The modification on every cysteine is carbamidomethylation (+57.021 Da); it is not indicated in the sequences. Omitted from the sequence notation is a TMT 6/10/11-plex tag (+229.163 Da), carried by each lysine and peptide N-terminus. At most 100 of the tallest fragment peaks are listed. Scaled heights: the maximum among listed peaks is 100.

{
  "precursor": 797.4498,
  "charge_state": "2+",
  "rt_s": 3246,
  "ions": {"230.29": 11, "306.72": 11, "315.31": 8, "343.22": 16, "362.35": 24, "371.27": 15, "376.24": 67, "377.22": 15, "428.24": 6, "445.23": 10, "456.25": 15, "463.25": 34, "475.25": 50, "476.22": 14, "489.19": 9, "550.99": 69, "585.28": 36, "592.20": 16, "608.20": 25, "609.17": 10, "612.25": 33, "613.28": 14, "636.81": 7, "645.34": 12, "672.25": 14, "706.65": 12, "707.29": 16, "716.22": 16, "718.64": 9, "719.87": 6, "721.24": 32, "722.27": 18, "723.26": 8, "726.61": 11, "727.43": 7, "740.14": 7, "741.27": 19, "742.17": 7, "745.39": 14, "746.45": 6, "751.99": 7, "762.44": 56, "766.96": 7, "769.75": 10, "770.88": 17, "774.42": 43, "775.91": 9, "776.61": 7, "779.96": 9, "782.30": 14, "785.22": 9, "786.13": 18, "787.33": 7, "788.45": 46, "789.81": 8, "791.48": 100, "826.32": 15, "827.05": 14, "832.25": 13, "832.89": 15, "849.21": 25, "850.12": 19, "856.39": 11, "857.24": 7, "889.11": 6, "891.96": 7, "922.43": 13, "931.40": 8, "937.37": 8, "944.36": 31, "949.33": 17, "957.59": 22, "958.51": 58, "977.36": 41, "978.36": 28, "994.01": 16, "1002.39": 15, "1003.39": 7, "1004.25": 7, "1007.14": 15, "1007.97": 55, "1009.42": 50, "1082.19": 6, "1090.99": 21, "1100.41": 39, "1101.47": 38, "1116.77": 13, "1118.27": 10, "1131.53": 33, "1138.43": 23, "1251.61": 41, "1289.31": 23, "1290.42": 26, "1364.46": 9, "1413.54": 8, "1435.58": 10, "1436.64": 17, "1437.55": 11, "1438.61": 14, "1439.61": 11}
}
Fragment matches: 376.24 [y1], 463.25 [y2], 592.20 [y3], 762.44 [y5], 922.43 [y6], 1009.42 [y7], 1138.43 [y8], 1251.61 [y9], 343.22 [b1], 456.25 [b2], 585.28 [b3], 672.25 [b4], 832.25 [b5], 1002.39 [b7], 1131.53 [b8], 445.23 [y2-18], 745.39 [y5-17], 315.31 [a1], 428.24 [a2], 788.45 [precursor-18^2+], 377.22 [y1 13C], 746.45 [y5-17 13C], 1003.39 [b7 13C]
Matches:
1) ILESCGIESK (prob. 99%)
Mods: only the fixed ones
Precursor error: +0.1 ppm
Intensity explained: 28%
Protein match: TRPM8 channel-associated factor 1 (Tcaf1, Q8BNE1)
Species: Mus musculus
Order not shown by the fragments: G6-I7

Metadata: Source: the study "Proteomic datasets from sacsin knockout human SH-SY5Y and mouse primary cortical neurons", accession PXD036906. Sampled organism(s): Mus musculus. The digesting enzyme was trypsin. Precursor fragmentation: CID. Fragment tolerance: 0.5 m/z.